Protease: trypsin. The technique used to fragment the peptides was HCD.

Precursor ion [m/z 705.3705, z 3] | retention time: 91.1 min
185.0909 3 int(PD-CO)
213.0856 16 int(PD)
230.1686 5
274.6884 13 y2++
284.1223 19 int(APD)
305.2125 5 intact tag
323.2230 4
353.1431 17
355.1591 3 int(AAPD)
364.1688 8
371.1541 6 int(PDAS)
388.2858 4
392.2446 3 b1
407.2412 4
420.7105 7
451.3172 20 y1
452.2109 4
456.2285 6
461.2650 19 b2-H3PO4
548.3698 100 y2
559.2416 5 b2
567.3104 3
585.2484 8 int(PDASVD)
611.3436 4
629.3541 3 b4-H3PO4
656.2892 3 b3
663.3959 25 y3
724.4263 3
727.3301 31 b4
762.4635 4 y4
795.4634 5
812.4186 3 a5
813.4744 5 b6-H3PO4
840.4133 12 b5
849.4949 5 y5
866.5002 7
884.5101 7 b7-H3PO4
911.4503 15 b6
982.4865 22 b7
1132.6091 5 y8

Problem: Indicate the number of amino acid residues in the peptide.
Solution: The peptide is 15 residues long.

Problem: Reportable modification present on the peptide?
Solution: Yes. Modification entry: a TMTpro tag on the N-terminus, phosphorylation on S2 and a TMTpro tag on K15.

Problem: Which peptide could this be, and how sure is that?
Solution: [+304.2071]-SS[+79.9663]PALAAPDASVDPK[+304.2071] - 0.98

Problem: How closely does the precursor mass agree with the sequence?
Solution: The m/z should be 705.3724 in theory, so the error is -2.7 ppm.

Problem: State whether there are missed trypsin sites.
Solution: Missed sites: 0.

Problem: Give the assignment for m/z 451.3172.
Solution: m/z 451.3172 is due to y1, that is, the last residue (K), charge 1+.